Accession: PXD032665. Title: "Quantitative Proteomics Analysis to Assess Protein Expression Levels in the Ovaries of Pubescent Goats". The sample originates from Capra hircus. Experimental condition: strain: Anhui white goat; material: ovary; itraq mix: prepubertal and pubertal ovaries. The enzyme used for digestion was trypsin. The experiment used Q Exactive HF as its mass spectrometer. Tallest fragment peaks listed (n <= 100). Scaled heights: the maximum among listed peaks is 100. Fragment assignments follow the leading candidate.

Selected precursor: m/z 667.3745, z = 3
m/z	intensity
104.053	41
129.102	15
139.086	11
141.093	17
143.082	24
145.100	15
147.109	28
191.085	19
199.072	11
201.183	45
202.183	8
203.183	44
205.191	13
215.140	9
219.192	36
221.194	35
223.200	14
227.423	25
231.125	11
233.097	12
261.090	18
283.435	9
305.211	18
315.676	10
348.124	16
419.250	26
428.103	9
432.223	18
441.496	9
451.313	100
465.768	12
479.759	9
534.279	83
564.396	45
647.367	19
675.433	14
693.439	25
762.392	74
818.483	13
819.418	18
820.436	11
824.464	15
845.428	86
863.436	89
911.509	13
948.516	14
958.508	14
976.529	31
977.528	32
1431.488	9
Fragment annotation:
ion	m/z
y1	451.31
y2	564.40
y3	693.44
y4	824.46
y5	911.51
b1	419.25
b2	534.28
b3	647.37
b4	762.39
b5	863.44
b6	976.53
y3-H2O	675.43
b5-H2O	845.43
b6-H2O	958.51
int(ME)	261.09
immonium M	104.05
whole tag	305.21
b6 iso1	977.53
Putative IDs: {"(itraq8)-NDLDTLLSMEIK(itraq8)": "99%"}
Share of listed intensity explained: 57%
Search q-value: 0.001
Protein's organism: Capra hircus
Measured neutral mass: 1999.102 Da
Order not fixed by the main ion series: none